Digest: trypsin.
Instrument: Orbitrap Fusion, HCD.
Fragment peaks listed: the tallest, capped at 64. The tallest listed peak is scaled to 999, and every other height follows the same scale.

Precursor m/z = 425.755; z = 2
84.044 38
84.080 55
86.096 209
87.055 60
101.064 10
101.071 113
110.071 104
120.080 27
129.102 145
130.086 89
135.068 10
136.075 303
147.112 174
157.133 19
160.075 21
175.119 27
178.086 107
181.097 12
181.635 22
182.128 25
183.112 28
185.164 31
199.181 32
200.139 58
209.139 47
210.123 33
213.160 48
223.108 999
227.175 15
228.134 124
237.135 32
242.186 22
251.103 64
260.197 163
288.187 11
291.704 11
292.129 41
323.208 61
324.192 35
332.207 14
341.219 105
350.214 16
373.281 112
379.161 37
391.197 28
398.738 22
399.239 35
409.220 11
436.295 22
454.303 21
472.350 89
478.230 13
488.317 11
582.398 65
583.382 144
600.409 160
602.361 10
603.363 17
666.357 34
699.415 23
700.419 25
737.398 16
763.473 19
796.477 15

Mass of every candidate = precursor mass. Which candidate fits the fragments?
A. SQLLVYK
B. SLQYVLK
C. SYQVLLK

The answer is SYQVLLK, option C. Matched b and y ions per candidate: 2 for A, 3 for B and 9 for C.

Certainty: firm, 99%
Fragment assignments: 84.044 [immonium Q-NH3]; 84.080 [immonium K-NH3]; 86.096 [immonium L/I]; 101.071 [immonium Q]; 129.102 [y1-H2O]; 130.086 [y1-NH3]; 136.075 [immonium Y]; 147.112 [y1]; 185.164 [int(VL-CO)]; 199.181 [int(LL-CO)]; 200.139 [int(QV-CO)]; 213.160 [int(VL)]; 223.108 [a2]; 227.175 [int(LL)]; 228.134 [int(QV)]; 242.186 [y2-H2O]; 251.103 [b2]; 260.197 [y2]; 292.129 [int(YQ)]; 341.219 [int(QVL)]; 373.281 [y3]; 379.161 [b3]; 391.197 [int(YQV)]; 454.303 [int(QVLL)]; 472.350 [y4]; 478.230 [b4]; 583.382 [y5-NH3]; 600.409 [y5]; 763.473 [y6]